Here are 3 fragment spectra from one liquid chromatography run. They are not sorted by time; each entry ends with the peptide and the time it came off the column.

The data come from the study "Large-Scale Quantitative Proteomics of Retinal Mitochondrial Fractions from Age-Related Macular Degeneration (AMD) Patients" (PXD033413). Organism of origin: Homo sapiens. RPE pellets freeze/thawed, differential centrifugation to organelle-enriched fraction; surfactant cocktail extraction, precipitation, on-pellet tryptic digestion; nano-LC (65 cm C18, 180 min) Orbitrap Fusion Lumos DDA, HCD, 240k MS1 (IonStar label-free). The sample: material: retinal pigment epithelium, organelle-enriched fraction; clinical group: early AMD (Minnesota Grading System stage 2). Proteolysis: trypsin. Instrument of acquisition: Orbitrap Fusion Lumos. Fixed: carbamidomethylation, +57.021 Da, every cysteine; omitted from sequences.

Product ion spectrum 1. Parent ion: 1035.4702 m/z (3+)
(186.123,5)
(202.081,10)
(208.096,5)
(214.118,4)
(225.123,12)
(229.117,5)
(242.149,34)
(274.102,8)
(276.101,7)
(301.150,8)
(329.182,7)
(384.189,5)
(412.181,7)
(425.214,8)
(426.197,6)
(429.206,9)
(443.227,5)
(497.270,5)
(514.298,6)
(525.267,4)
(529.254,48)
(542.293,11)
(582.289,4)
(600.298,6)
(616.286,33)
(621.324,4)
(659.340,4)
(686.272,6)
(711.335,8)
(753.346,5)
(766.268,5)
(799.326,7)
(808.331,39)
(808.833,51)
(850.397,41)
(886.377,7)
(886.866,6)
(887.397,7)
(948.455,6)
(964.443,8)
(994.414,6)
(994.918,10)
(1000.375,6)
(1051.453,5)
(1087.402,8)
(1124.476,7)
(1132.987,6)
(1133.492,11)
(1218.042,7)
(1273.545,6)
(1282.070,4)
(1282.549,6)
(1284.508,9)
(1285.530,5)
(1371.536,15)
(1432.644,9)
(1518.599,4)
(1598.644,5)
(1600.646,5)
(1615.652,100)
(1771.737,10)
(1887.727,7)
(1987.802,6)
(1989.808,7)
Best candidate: IQSNVEGLYLTDGVPFSCCNPHSPRPC, probability 99%
Identified fragments:
y2	276.101
y4	529.254
y5	616.286
y6	753.346
y7	850.397
y8	964.443
y9	1124.476
y10	1284.508
y11	1371.536
y11^2	686.272
y12	1518.599
y13	1615.652
y13^2	808.331
y15	1771.737
y15^2	886.377
y17	1987.802
y17^2	994.414
y22^2	1282.070
b2	242.149
b3	329.182
b4	443.227
b5	542.293
y13-NH3	1598.644
y13-H2O^2	799.326
y22-NH3^2	1273.545
b2-NH3	225.123
b4-H2O	425.214
b4-NH3	426.197
b5-NH3	525.267
b7-NH3	711.335
a5	514.298
int. NV-CO	186.123
int. SN	202.081
int. NV	214.118
int. VE	229.117
int. TDG	274.102
int. SNV	301.150
int. QSNV	429.206
int. PFSCCN	766.268
y13^2 13C	808.833
y17^2 13C	994.918
Retention time: 95.5 min

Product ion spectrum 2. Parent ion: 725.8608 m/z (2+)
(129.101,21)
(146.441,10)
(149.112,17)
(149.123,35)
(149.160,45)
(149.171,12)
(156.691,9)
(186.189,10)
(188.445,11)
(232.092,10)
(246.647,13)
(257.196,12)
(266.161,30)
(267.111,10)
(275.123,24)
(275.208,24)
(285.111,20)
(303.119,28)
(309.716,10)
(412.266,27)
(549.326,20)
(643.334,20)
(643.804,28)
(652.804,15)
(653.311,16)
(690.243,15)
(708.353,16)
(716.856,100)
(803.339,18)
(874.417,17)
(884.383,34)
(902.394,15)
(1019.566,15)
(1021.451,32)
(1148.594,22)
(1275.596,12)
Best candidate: [Formyl]-HHEEEIVHHKK, probability 90%
Identified fragments:
y2	275.208
y3	412.266
y4	549.326
y8	1019.566
y9	1148.594
y10^2	643.334
b2	303.119
b5	690.243
b6	803.339
b7	902.394
b10^2	652.804
y1-H2O	129.101
y2-H2O	257.196
b2-H2O	285.111
b7-H2O	884.383
b8-H2O	1021.451
b10-H2O^2	643.804
a2	275.123
precursor-H2O^2	716.856
int. HK	266.161
b10^2 13C	653.311
Retention time: 19.2 min

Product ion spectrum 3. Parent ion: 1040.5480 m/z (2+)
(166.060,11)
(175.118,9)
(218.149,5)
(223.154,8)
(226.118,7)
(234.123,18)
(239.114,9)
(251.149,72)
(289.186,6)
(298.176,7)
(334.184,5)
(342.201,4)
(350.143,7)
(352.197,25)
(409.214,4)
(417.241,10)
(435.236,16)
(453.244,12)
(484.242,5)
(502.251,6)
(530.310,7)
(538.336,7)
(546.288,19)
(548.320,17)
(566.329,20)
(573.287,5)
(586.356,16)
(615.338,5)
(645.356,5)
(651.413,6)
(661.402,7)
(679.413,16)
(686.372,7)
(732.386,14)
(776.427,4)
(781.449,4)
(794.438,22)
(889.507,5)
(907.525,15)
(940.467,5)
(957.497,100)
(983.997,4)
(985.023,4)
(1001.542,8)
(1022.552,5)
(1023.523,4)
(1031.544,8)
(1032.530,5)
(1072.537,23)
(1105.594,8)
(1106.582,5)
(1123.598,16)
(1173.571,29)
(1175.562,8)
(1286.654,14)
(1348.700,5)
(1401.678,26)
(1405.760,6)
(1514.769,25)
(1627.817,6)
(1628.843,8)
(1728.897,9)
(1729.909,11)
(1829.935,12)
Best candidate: LHTTLLDITDPQSVQ[Deamidated]QAAK, probability 90%; LHTTLLDITDPQSVQQ[Deamidated]AAK, probability 5%
Identified fragments, assuming the first:
y2	218.149
y3	289.186
y4	417.241
y5	546.288
y6	645.356
y7	732.386
y9	957.497
y10	1072.537
y11	1173.571
y12	1286.654
y13	1401.678
y14	1514.769
y16	1728.897
y17	1829.935
y18^2	983.997
b2	251.149
b3	352.197
b4	453.244
b5	566.329
b6	679.413
b7	794.438
b8	907.525
b10	1123.598
b12	1348.700
y9-NH3	940.467
b3-H2O	334.184
b4-H2O	435.236
b5-H2O	548.320
b6-H2O	661.402
b7-H2O	776.427
b8-H2O	889.507
b10-H2O	1105.594
a2	223.154
a5	538.336
a6	651.413
precursor-H2O^2	1031.544
int. PQ	226.118
int. HT	239.114
int. LLD	342.201
y16 13C	1729.909
Retention time: 85.7 min